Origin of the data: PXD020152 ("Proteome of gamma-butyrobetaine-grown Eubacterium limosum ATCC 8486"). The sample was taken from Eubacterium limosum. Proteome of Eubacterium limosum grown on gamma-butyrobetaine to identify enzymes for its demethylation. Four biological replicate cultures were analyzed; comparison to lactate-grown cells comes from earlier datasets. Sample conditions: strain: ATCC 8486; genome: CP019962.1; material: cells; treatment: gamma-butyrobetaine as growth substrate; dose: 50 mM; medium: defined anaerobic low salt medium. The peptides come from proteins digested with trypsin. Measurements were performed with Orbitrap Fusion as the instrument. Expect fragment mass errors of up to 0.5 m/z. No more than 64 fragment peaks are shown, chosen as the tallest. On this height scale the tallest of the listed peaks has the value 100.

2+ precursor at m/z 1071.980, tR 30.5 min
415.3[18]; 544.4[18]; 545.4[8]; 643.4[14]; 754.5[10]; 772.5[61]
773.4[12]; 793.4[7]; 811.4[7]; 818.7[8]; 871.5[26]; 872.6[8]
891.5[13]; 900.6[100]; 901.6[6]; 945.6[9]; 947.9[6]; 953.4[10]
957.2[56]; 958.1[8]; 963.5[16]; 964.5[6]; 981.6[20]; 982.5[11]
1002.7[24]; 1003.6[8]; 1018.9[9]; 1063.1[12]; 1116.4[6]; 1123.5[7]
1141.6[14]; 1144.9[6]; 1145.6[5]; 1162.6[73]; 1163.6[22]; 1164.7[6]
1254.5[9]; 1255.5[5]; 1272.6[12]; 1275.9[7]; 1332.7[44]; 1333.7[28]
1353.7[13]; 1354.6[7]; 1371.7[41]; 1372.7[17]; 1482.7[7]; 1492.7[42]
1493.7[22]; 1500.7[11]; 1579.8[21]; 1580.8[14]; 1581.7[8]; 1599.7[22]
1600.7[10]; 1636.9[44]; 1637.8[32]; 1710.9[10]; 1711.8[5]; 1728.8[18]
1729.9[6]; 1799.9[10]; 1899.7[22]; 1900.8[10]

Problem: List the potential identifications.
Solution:
1. TEIYGSC(+57.02)GLC(+57.02)MVEVEGNPK (prob. 99%)

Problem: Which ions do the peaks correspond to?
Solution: y4 415.3; y5 544.4; y6 643.4; y7 772.5; y8 871.5; y9 1002.7; y10 1162.6; y11 1275.9; y12 1332.7; y13 1492.7; y14 1579.8; y15 1636.9; y16 1799.9; y16 2+ 900.6; y17 2+ 957.2; b7 811.4; b9 981.6; b10 1141.6; b11 1272.6; b12 1371.7; b13 1500.7; b14 1599.7; b15 1728.8; b17 1899.7; y7-H2O 754.5; y16-H2O 2+ 891.5; b7-H2O 793.4; b9-H2O 963.5; b10-H2O 1123.5; b11-H2O 1254.5; b12-H2O 1353.7; b13-H2O 1482.7; b15-H2O 1710.9; precursor-H2O 2+ 1063.1; y5 M+1 545.4; y7 M+1 773.4; y8 M+1 872.6; b9 M+1 982.5; y9 M+1 1003.6; y10 M+1 1163.6; b11-H2O M+1 1255.5; y12 M+1 1333.7; b12-H2O M+1 1354.6; b12 M+1 1372.7; y13 M+1 1493.7; y14 M+1 1580.8; b14 M+1 1600.7; y15 M+1 1637.8; b15-H2O M+1 1711.8; b15 M+1 1729.9; b17 M+1 1900.8

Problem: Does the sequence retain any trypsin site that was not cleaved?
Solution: None.

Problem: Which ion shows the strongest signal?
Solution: At m/z 900.6: y16 2+, corresponding to the last 16 residues (YGSCGLCMVEVEGNPK), charge 2+.